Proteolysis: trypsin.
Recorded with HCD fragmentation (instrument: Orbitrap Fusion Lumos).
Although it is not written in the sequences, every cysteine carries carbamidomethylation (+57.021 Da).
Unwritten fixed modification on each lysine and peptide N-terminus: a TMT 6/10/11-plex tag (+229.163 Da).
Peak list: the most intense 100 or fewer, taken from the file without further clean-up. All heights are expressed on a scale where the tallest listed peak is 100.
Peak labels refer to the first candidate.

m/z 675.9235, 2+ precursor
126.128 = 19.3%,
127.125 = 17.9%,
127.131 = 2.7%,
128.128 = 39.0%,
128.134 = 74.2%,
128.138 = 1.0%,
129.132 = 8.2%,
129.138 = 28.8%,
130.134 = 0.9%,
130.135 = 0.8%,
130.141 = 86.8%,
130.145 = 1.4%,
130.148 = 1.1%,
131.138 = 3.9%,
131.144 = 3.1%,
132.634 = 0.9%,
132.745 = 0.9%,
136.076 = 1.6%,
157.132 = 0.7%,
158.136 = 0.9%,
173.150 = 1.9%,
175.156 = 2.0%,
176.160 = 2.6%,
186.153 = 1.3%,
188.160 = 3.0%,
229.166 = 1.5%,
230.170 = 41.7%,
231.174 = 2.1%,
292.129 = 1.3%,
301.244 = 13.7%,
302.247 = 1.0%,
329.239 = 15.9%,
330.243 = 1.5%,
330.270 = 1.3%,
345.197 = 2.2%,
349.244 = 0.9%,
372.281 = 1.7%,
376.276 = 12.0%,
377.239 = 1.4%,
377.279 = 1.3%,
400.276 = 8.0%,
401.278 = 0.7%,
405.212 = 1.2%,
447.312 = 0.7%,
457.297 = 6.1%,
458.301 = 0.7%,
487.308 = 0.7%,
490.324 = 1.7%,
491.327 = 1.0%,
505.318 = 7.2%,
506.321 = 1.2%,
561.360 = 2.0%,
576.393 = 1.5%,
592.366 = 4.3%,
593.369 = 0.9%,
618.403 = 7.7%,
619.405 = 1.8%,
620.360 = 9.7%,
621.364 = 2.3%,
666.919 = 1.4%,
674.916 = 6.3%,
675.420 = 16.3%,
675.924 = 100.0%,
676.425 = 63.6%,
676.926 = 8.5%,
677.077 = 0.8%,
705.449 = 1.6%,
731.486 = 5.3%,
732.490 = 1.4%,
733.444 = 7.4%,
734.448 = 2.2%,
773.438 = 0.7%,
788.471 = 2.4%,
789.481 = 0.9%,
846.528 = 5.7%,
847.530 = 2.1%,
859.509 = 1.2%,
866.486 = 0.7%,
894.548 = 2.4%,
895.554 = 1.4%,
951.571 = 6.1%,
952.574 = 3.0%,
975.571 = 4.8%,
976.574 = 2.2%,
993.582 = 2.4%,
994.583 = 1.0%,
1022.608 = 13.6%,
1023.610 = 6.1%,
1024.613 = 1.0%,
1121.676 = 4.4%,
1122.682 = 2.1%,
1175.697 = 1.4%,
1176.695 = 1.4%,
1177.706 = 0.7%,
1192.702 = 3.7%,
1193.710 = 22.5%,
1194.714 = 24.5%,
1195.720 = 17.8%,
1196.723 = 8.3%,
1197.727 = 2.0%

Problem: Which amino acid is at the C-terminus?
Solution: Lysine, symbol K.

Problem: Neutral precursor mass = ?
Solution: Mass (neutral) 1349.832 Da, computed as (m/z − 1.00728) × 2.

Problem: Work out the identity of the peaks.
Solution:
y1 +K 376.276
y2 +E 505.318
y3 +L 618.403
y4 +L 731.486
y5 +Y 894.548
y6 +G 951.571
y7 +A 1022.608
b1 +V 329.239
b2 +A 400.276
b3 +G 457.297
b4 +Y 620.360
b5 +L 733.444
b6 +L 846.528
b7 +E 975.571
y2-H2O 487.308
a1 301.244
a2 372.281
a4 592.366
a5 705.449
prec-H2O++ 666.919
prec++ 675.924
internal-AGY 292.129
internal-AGYL 405.212
imm Y 136.076
intact tag 230.170
reporter 126.128
reporter 127.125
reporter 127.131
reporter 128.128
reporter 128.134
reporter 128.138
reporter 129.132
reporter 129.138
reporter 130.134
reporter 130.135
reporter 130.141
reporter 130.145
reporter 130.148
reporter 131.138
reporter 131.144
intact tag isotope 231.174
a1 isotope 302.247
b1 isotope 330.243
y1 isotope 377.279
b2 isotope 401.278
b3 isotope 458.301
y2 isotope 506.321
a4 isotope 593.369
y3 isotope 619.405
b4 isotope 621.364
prec++ isotope 676.425
prec++ 2nd isotope 676.926
y4 isotope 732.490
b5 isotope 734.448
b6 isotope 847.530
y5 isotope 895.554
y6 isotope 952.574
b7 isotope 976.574
y7 isotope 1023.610
y7 2nd isotope 1024.613

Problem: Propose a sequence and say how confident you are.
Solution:
* VAGYLLEK (high, 99%)

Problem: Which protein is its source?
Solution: Phosphoglycerate kinase (pgk, Q31P73), residues 171 to 178 (shared; other genes: 1).

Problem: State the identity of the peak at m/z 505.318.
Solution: For m/z 505.318, the assignment is y2: the last 2 residues (EK), charge 1+.

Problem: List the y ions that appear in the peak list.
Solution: y1, y2, y3, y4, y5, y6 and y7.

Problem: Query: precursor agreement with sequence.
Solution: With a calculated m/z of 675.9235, the error comes to 0.0 ppm.